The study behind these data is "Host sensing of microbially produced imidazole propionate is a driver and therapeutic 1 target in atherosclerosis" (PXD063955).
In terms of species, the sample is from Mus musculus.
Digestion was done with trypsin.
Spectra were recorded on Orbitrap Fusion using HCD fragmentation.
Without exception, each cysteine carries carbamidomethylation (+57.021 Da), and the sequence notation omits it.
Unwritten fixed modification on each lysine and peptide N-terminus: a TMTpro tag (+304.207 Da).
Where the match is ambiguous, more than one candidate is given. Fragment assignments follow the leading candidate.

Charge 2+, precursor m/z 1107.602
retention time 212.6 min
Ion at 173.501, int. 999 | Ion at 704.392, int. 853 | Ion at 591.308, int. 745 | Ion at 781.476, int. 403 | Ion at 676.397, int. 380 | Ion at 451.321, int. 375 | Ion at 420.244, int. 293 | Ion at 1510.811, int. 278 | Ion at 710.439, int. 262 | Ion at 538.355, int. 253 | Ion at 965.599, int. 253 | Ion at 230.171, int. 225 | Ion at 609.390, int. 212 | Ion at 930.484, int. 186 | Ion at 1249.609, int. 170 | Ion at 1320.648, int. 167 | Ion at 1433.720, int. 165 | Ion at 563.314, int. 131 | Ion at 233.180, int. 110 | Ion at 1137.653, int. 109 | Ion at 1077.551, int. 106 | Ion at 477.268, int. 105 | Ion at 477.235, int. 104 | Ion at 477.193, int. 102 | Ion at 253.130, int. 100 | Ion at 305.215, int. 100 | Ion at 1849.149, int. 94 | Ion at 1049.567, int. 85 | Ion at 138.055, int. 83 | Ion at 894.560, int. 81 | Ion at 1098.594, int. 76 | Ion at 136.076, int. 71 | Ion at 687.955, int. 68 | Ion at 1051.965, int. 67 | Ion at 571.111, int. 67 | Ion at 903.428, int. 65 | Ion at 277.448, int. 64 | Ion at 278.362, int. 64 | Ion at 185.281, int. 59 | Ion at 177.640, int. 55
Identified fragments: y1 = 451.321; y2 = 538.355; y3 = 609.390; y4 = 710.439; y5 = 781.476; y6 = 894.560; y7 = 965.599; y9 = 1137.653; y12 = 1510.811; b1 = 420.244; b2 = 477.268; b3 = 591.308; b4 = 704.392; b6 = 930.484; b7 = 1077.551; b9 = 1249.609; b10 = 1320.648; b11 = 1433.720; a3 = 563.314; a4 = 676.397; a7 = 1049.567; precursor-18^2 = 1098.594; tag ion = 305.215
Proposed peptide: N(+0.98)GNLPEFGDAIATASK
Confidence: very strong
Modified residues: deamidation on N1 | Elemental formula: C85[13C]14H158N20[15N]4O32 | Intensity explained: 71% | Backbone bonds with an ion: 13 of 15 | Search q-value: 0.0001 | Protein: Talin-1 (Tln1, P26039) | Protein's organism: Mus musculus | Observed mass: 2213.189 Da